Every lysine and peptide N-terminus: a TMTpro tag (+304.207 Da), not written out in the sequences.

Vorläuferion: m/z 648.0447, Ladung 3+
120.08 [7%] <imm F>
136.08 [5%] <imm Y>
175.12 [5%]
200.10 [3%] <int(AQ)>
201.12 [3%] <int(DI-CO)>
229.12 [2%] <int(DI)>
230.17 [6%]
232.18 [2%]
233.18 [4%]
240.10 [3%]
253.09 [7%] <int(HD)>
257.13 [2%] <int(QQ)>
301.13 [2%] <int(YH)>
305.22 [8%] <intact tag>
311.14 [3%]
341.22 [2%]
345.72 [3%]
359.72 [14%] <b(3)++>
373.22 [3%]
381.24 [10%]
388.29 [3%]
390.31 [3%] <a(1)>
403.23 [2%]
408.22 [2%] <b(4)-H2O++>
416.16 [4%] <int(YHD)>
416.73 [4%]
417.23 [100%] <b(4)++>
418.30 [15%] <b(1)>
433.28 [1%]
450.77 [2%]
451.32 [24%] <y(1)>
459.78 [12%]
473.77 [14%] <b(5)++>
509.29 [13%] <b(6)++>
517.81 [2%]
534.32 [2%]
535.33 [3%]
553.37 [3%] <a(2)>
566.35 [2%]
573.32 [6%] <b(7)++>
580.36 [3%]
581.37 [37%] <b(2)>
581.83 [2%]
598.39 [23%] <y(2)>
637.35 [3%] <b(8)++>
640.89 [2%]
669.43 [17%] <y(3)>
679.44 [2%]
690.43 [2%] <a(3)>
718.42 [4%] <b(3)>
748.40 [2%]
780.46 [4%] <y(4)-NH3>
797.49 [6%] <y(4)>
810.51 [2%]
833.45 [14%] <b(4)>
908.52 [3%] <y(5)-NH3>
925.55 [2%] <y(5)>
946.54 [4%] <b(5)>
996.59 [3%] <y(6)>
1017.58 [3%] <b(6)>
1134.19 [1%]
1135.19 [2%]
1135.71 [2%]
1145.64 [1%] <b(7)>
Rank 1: LYHDIAQQAFK (0.99)
Molecular formula: C78[13C]14H142N18[15N]4O23 | Calculated monoisotopic mass: 1941.0969 Da | Explained intensity: 80% | Backbone bonds with an ion: 10 of 10 | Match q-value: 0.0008 | Source protein: Eukaryotic translation initiation factor 3 subunit A (Eif3a, P23116) | Protein's organism: Mus musculus | Precursor neutral mass: 1941.112 Da

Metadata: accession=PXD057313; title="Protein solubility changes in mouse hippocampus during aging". The biological material was derived from Mus musculus. Sample conditions: run type: fraction series; material: hippocampus; fraction: 11. Peptides were generated by digestion with trypsin. How were the spectra acquired? On Orbitrap Exploris 480, using HCD.